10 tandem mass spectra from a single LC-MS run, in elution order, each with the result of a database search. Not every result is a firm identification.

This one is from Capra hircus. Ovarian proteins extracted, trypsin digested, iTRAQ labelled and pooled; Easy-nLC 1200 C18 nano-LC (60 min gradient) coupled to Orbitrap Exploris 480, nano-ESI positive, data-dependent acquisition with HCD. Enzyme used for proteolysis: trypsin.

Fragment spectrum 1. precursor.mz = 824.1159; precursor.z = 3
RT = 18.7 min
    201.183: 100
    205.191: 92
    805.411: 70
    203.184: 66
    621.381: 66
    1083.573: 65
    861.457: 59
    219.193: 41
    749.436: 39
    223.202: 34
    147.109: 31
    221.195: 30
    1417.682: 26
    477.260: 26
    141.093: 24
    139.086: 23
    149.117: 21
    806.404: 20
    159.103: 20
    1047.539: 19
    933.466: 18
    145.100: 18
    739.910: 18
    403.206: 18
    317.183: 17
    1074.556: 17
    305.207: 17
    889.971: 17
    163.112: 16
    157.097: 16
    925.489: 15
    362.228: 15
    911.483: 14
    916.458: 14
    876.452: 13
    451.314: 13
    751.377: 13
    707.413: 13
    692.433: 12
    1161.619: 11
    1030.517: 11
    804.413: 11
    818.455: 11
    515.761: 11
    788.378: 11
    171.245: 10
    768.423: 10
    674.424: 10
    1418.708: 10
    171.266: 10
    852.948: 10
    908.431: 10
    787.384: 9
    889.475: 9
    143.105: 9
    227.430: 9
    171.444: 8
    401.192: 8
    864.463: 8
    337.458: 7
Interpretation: (itraq8)-GDRGDAGP(ox)K(itraq8)GADGAP(ox)GK(itraq8), 75%
Ions assigned: 805.41 b5+; 621.38 y3+; 861.46 b12++; 749.44 y5+; 477.26 b2+; 933.47 b7+; 739.91 b9++; 403.21 b5++; 317.18 b3++; 889.97 b13++; 925.49 b14++; 362.23 b1+; 916.46 b7-NH3+; 876.45 b6+; 451.31 y1+; 692.43 y4+; 818.46 precursor-NH3+++; 788.38 b5-NH3+; 768.42 b10++; 852.95 b12-NH3++; 864.46 y6+

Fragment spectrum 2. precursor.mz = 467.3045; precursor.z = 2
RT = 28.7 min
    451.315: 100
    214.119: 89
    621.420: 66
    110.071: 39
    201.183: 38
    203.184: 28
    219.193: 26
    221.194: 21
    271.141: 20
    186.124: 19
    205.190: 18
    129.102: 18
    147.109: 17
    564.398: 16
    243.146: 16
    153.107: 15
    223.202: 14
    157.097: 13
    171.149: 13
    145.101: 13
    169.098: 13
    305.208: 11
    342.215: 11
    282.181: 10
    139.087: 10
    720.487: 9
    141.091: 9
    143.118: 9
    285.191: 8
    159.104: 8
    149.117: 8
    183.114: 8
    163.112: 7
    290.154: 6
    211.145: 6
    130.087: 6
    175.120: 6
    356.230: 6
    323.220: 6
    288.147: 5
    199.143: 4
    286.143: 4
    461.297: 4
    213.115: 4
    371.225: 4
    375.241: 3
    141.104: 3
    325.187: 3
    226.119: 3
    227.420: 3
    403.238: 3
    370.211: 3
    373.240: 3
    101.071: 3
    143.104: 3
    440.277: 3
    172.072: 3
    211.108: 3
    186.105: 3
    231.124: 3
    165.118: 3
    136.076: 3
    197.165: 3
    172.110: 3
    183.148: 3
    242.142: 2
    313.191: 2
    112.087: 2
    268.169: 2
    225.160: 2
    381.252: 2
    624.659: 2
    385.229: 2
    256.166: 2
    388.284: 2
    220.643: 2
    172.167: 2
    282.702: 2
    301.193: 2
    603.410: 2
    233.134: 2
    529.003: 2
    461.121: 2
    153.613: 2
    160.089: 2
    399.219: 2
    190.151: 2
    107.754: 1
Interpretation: GGVVGIK(itraq8), 85%
Chemical formula: C35[13C]7H76N11[15N]O11
Error: -1.8 ppm
Matched intensity: 37%
Protein's organism: Capra hircus
Ions assigned: 451.32 y1+; 214.12 b3+; 621.42 y3+; 186.12 a3+; 564.40 y2+; 342.22 a5+; 720.49 y4+; 285.19 a4+; 370.21 b5+; 313.19 b4+; 256.17 GVV internal; 603.41 y3-H2O+

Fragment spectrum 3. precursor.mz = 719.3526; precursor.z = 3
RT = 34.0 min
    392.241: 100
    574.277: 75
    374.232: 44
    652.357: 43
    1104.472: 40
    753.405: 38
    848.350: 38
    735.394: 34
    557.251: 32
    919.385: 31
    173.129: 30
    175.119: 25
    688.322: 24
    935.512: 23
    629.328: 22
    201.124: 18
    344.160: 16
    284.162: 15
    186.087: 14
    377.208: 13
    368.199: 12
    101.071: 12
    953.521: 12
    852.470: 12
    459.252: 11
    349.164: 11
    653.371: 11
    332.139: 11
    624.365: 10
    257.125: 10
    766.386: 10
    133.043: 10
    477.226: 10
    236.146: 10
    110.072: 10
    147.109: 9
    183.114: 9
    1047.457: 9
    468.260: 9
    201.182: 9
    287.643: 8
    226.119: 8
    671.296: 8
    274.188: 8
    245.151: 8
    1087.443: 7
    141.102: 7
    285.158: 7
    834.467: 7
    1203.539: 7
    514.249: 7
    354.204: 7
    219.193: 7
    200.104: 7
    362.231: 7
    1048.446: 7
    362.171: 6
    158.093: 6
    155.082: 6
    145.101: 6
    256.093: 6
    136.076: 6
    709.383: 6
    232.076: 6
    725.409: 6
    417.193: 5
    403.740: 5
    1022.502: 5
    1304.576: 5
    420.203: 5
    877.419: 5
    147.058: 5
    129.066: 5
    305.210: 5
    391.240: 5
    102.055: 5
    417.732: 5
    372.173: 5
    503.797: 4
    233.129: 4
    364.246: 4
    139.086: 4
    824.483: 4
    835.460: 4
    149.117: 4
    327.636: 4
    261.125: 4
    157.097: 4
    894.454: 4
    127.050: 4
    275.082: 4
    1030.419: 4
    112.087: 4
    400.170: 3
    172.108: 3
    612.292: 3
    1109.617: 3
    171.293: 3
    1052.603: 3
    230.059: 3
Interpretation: (itraq8)-SPYTVTVGQAC(cam)NPGAC(pam)R, 90%
Chemical formula: C83[13C]7H146N27[15N]O29S2
Error: -4.5 ppm
Matched intensity: 71%
Protein's organism: Capra hircus
Ions assigned: 392.24 b1+; 574.28 y5+; 652.36 b3+; 1104.47 y10+; 753.41 b4+; 848.35 y7+; 735.39 b4-H2O+; 557.25 y5-NH3+; 919.39 y8+; 173.13 TV-CO internal; 175.12 y1+; 688.32 y6+; 935.51 b6-H2O+; 201.12 TV internal; 344.16 PYT-H2O internal; 186.09 GQ internal; 101.07 imm Q; 953.52 b6+; 852.47 b5+; 349.16 y2+; 332.14 y2-NH3+; 624.37 a3+; 257.13 GQA internal; 133.04 imm C(cam); 477.23 y4+; 183.11 TV-H2O internal; 1047.46 y9+; 287.64 y5++; 226.12 PGA internal; 671.30 y6-NH3+; 1087.44 y10-NH3+; 285.16 VGQ internal; 834.47 b5-H2O+; 1203.54 y11+; 200.10 QA internal; 362.17 PYT internal; 158.09 y1-NH3+; 155.08 PG internal; 136.08 imm Y; 232.08 AC(cam) internal; 725.41 a4+; 1304.58 y12+; 420.20 y3+; 129.07 GA internal; 233.13 PY-CO internal; 364.25 a1+; 824.48 a5+; 261.13 PY internal; 157.10 VG internal; 275.08 C(cam)N internal; 1030.42 y9-NH3+; 112.09 imm R-NH3; 172.11 QA-CO internal; 1109.62 b8+; 1052.60 b7+

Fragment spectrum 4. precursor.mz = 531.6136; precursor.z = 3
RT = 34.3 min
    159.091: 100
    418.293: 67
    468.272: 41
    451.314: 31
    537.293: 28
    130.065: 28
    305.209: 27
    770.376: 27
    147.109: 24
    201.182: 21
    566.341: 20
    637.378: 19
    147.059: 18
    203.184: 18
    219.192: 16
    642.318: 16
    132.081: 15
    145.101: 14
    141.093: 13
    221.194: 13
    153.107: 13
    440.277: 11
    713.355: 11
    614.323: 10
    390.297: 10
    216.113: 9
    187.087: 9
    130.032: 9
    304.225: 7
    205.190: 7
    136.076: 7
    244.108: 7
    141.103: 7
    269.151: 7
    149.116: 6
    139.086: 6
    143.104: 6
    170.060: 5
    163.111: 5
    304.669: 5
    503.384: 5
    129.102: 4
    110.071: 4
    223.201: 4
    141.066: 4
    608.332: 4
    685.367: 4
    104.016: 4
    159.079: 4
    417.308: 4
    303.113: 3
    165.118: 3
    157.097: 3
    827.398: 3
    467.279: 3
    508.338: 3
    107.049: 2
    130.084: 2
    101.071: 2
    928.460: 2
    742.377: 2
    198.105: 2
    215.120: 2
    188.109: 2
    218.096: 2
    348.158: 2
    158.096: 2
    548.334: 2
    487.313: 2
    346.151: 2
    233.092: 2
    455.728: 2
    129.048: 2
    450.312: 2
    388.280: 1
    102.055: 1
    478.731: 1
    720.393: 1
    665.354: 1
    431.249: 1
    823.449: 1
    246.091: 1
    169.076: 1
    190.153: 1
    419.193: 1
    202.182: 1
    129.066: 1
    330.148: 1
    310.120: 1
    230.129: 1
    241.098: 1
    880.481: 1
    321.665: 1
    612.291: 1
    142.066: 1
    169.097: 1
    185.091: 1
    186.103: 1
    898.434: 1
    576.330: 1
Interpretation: (itraq8)-YC(pam)AGWADK(itraq8), 90%
Chemical formula: C58[13C]14H109N17[15N]2O19S
Error: -5.6 ppm
Matched intensity: 39%
Ions assigned: 159.09 imm W; 468.27 b1+; 451.31 y1+; 305.21 intact tag; 770.38 b4+; 566.34 y2+; 637.38 y3+; 642.32 b2+; 440.28 a1+; 713.36 b3+; 614.32 a2+; 136.08 imm Y; 303.11 C(pam)AG internal; 742.38 a4+; 548.33 y2-H2O+; 823.45 y4+; 880.48 y5+

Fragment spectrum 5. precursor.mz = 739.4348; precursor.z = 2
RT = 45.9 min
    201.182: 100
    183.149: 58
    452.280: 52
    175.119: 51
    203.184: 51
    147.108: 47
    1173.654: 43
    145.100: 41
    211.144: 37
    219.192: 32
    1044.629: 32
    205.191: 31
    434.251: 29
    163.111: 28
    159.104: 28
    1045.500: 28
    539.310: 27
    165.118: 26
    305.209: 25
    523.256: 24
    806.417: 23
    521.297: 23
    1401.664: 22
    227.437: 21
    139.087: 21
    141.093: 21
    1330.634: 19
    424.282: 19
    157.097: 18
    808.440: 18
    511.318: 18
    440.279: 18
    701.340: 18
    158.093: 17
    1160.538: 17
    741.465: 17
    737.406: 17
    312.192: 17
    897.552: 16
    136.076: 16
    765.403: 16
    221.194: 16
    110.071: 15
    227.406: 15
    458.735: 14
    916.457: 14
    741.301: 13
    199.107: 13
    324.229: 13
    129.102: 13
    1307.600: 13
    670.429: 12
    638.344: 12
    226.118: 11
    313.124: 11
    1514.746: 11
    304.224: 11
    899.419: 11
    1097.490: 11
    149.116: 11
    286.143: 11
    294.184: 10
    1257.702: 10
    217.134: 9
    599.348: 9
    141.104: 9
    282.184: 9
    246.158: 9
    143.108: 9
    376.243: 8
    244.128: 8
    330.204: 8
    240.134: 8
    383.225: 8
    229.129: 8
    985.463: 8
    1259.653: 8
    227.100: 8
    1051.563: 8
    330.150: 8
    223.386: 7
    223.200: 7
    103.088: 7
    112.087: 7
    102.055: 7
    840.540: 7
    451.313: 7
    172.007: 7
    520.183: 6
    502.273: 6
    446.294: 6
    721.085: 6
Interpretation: (itraq8)-Q(deam)FGVAPITIAR, 99%
Chemical formula: C61[13C]7H112N17[15N]O18
Error: -3.8 ppm
Matched intensity: 16%
Protein's organism: Capra hircus
Ions assigned: 175.12 y1+; 1044.63 y10+; 434.25 b1+; 808.44 b5+; 440.28 y9-H2O++; 158.09 y1-NH3+; 741.47 y7+; 737.41 b4+; 897.55 y9+; 670.43 y6+; 638.34 b3+; 246.16 y2+; 229.13 y2-NH3+; 112.09 imm R-NH3; 840.54 y8+

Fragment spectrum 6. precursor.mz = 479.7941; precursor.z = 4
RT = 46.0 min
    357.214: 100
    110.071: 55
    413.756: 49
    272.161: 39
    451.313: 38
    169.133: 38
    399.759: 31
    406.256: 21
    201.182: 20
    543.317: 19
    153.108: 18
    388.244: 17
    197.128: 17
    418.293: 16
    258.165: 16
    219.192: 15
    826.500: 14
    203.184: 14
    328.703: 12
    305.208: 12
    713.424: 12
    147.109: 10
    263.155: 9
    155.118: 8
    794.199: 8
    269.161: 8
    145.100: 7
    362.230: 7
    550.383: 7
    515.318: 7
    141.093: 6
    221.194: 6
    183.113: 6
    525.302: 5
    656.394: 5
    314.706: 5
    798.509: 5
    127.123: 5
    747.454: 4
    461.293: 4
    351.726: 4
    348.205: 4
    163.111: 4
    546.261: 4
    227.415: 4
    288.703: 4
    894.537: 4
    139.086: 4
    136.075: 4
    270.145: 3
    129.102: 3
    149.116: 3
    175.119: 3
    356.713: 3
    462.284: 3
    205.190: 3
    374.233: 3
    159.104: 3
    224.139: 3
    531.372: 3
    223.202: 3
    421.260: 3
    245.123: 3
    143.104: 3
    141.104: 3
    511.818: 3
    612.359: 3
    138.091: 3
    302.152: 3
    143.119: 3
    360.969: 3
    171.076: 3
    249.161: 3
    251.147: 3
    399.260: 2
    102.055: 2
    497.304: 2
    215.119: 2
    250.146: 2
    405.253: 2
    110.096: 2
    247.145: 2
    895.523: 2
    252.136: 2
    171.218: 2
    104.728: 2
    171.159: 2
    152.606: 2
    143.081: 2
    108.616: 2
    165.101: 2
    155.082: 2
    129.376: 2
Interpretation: (itraq8)-THLGLPVFNT(-h2o)VK(itraq8), 85%
Chemical formula: C76[13C]14H146N22[15N]2O21
Error: -1.7 ppm
Matched intensity: 59%
Protein's organism: Capra hircus
Ions assigned: 357.21 b4++; 110.07 imm H; 413.76 b5++; 272.16 b2++; 451.31 y1+; 169.13 PV-CO internal; 406.26 b1+; 543.32 b2+; 197.13 PV internal; 826.50 b5+; 328.70 b3++; 713.42 b4+; 263.16 b2-H2O++; 155.12 T(-h2o)V-CO internal; 550.38 y2+; 515.32 a2+; 183.11 T(-h2o)V internal; 525.30 b2-H2O+; 656.39 b3+; 798.51 a5+; 747.45 y4+; 348.21 b4-H2O++; 894.54 y5+; 462.28 b6++; 374.23 y4++; 511.82 b7++; 251.15 HL internal; 497.30 y6++; 247.15 VF internal; 165.10 T(-h2o)V-H2O internal

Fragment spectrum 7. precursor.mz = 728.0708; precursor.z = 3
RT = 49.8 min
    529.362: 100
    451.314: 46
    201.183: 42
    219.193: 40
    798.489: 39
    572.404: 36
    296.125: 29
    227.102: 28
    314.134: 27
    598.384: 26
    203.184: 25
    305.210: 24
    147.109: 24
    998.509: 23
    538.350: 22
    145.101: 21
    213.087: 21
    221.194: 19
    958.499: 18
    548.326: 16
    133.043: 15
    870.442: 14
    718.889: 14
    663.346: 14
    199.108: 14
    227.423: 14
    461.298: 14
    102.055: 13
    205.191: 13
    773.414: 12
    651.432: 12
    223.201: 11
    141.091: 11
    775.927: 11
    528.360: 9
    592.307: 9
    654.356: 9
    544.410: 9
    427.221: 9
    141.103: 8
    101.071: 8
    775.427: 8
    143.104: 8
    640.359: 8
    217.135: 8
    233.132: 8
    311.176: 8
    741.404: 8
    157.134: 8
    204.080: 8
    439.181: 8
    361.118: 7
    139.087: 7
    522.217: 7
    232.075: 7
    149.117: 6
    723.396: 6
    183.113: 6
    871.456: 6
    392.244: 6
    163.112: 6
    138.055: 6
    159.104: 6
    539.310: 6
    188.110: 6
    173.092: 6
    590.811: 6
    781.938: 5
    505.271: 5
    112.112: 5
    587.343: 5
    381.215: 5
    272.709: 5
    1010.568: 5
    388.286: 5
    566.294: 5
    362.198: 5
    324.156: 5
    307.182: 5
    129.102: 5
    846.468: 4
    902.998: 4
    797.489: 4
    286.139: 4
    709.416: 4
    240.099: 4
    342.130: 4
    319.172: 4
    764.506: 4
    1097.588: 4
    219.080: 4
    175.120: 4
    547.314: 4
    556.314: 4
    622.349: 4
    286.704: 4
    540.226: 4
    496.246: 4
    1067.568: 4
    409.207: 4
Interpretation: (itraq8)-SFTTEQVTAM(ox)LLSK(itraq8) via the M+2 peak, 90%
Chemical formula: C82[13C]14H162N22[15N]2O30S
Matched intensity: 18%
Ions assigned: 451.31 y1+; 305.21 intact tag; 998.51 b6+; 538.35 y2+; 870.44 b5+; 102.06 imm E; 651.43 y3+; 101.07 imm Q; 640.36 b3+; 741.40 b4+; 723.40 b4-H2O+; 392.24 b1+; 539.31 b2+; 764.51 y4+; 1097.59 b7+; 622.35 b3-H2O+

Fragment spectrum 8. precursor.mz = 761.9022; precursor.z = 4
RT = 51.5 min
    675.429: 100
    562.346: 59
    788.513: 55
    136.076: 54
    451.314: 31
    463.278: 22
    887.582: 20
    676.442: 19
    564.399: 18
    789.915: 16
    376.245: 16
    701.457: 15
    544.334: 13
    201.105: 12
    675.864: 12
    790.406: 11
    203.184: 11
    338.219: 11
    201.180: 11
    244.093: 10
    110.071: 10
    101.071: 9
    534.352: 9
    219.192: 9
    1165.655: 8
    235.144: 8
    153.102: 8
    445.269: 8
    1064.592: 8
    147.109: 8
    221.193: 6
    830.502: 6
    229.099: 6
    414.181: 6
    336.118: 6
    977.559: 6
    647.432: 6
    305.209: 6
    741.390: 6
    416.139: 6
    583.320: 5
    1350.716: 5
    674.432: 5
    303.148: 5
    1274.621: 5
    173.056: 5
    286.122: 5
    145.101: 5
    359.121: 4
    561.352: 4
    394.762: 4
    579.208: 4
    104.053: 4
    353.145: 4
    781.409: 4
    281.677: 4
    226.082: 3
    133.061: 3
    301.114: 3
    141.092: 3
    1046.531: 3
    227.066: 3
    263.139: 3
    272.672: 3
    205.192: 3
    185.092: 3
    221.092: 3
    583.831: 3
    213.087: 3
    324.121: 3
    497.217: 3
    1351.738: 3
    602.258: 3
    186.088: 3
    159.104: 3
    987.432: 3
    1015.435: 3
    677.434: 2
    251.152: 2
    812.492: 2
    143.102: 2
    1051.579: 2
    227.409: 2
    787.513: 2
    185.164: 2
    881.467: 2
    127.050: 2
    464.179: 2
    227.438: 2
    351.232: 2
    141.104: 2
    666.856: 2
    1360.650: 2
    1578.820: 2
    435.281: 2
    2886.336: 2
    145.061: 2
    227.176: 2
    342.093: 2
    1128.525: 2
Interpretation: (itraq8)-ASVLIVYGDQDPMGQTSFEHLK(itraq8) via the M+1 peak, 75%; or (itraq8)-ASVLIVYGDQ(deam)DPMGQTSFEHLK(itraq8), 25%
Protein's organism: Capra hircus
Ions assigned for the leading candidate: 675.43 b4+; 562.35 b3+; 788.51 b5+; 136.08 imm Y; 451.31 y1+; 463.28 b2+; 887.58 b6+; 564.40 y2+; 789.92 y11++; 376.25 b1+; 701.46 y3+; 544.33 b3-H2O+; 201.11 PM-CO internal; 675.86 y9++; 790.41 y18+++; 244.09 DQ internal; 110.07 imm H; 101.07 imm Q; 534.35 a3+; 1165.66 y7+; 235.14 VY-CO internal; 445.27 b2-H2O+; 1064.59 y6+; 830.50 y4+; 229.10 PM internal; 414.18 PMGQ internal; 336.12 YGD internal; 977.56 y5+; 647.43 a4+; 305.21 intact tag; 741.39 y10++; 416.14 GDQD internal; 583.32 y7++; 1350.72 y9+; 173.06 GD internal; 286.12 PMG internal; 104.05 imm M; 781.41 y11-NH3++; 301.11 GDQ internal; 263.14 VY internal; 185.09 DP-CO internal; 221.09 YG internal; 213.09 DP internal; 602.26 PMGQTS internal; 186.09 GQ internal; 812.49 y4-H2O+; 351.23 y3++; 666.86 y9-H2O++; 1578.82 y11+; 435.28 a2+; 145.06 GD-CO internal; 227.18 LI internal; 1128.53 y17++

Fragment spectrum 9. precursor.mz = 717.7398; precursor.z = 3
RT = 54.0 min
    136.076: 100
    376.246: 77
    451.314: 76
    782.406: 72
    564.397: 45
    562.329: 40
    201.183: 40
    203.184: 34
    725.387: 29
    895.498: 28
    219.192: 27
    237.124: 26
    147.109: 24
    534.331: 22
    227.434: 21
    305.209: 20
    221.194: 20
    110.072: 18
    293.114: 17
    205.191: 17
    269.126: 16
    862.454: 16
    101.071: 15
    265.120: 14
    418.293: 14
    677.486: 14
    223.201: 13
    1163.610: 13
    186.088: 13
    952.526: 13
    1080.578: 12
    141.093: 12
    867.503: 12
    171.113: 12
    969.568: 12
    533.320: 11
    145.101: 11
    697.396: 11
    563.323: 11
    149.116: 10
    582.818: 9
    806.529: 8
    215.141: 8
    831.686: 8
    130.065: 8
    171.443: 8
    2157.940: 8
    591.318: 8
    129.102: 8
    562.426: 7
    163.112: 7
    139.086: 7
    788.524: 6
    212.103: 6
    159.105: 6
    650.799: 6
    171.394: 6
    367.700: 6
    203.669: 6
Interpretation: (itraq8)-AWYGLGQTYEILK(itraq8) via the M+1 peak, 99%
Chemical formula: C88[13C]14H156N22[15N]2O26
Matched intensity: 59%
Protein's organism: Capra hircus
Ions assigned: 136.08 imm Y; 376.25 b1+; 451.31 y1+; 782.41 b4+; 564.40 y2+; 562.33 b2+; 725.39 b3+; 895.50 b5+; 237.12 TY-CO internal; 534.33 a2+; 293.11 YE internal; 101.07 imm Q; 265.12 TY internal; 677.49 y3+; 1163.61 b8-H2O+; 186.09 GQ internal; 952.53 b6+; 1080.58 b7+; 867.50 a5+; 171.11 GL internal; 697.40 a3+; 806.53 y4+; 788.52 y4-H2O+

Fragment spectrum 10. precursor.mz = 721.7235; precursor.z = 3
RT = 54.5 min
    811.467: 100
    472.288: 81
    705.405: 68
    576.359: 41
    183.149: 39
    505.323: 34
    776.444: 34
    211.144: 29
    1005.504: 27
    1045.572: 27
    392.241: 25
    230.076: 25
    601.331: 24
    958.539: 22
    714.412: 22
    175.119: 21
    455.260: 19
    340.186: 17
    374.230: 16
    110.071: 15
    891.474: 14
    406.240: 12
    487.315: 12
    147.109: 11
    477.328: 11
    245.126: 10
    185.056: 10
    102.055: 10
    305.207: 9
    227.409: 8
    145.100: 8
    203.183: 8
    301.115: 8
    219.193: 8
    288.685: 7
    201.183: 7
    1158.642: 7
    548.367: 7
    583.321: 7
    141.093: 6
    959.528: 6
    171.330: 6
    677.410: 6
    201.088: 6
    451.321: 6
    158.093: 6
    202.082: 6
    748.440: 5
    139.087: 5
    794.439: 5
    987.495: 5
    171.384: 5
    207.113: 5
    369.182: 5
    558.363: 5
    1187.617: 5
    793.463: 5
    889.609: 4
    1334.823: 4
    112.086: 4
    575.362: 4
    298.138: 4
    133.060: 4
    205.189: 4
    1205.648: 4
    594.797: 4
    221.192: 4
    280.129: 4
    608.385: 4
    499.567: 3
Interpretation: (itraq8)-SLAEAN(deam)NLSFPLEPLSR, 95%
Chemical formula: C89[13C]7H155N24[15N]O31
Error: -1.8 ppm
Matched intensity: 80%
Ions assigned: 811.47 y7+; 472.29 y4+; 705.41 b4+; 576.36 b3+; 183.15 PL-CO internal; 505.32 b2+; 776.44 b5+; 211.14 PL internal; 1005.50 b7+; 1045.57 y9+; 392.24 b1+; 230.08 N(deam)N internal; 601.33 y5+; 958.54 y8+; 714.41 y6+; 175.12 y1+; 455.26 y4-NH3+; 340.19 PLE internal; 891.47 b6+; 406.24 y7++; 487.32 b2-H2O+; 477.33 a2+; 245.13 y2-NH3+; 102.06 imm E; 301.12 AN(deam)N internal; 1158.64 y10+; 548.37 a3+; 583.32 y5-H2O+; 677.41 a4+; 201.09 AE internal; 158.09 y1-NH3+; 202.08 N(deam)N-CO internal; 794.44 y7-NH3+; 987.50 b7-H2O+; 558.36 b3-H2O+; 1187.62 b9-H2O+; 793.46 y7-H2O+; 112.09 imm R-NH3; 1205.65 b9+